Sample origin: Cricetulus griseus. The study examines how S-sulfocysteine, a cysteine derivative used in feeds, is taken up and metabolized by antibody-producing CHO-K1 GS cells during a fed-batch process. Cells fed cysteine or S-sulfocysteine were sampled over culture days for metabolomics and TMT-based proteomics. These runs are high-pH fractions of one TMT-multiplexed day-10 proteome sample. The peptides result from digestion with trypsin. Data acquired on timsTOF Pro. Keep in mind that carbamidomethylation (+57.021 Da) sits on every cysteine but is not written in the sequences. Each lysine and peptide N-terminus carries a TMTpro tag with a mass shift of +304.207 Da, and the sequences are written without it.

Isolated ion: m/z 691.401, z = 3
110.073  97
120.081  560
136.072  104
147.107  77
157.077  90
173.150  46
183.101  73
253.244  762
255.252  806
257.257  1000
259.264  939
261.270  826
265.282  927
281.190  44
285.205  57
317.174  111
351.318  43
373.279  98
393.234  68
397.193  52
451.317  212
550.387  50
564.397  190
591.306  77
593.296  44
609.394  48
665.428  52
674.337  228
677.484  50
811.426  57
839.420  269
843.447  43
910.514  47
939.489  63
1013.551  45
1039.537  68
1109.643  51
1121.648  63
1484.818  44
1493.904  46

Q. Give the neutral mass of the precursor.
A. 2071.181 Da, where the mass equals 3 times (m/z − 1.00728).

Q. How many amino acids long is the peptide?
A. Residues: 13.

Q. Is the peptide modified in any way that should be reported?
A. None.

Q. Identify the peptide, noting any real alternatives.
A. GNDTFVTLNEILK
ID confidence: very strong

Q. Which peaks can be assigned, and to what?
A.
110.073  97 none
120.081  560 imm F
136.072  104 none
147.107  77 none
157.077  90 none
173.150  46 none
183.101  73 none
253.244  762 none
255.252  806 none
257.257  1000 none
259.264  939 none
261.270  826 none
265.282  927 none
281.190  44 none
285.205  57 none
317.174  111 none
351.318  43 none
373.279  98 none
393.234  68 none
397.193  52 none
451.317  212 y1
550.387  50 none
564.397  190 y2
591.306  77 b3
593.296  44 none
609.394  48 none
665.428  52 none
674.337  228 b4-18
677.484  50 y3
811.426  57 a5
839.420  269 b5
843.447  43 none
910.514  47 none
939.489  63 none
1013.551  45 none
1039.537  68 b7
1109.643  51 none
1121.648  63 none
1484.818  44 none
1493.904  46 none

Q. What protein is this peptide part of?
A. Double-strand break repair protein (Mre11, G3HSN6), residues 33 to 45.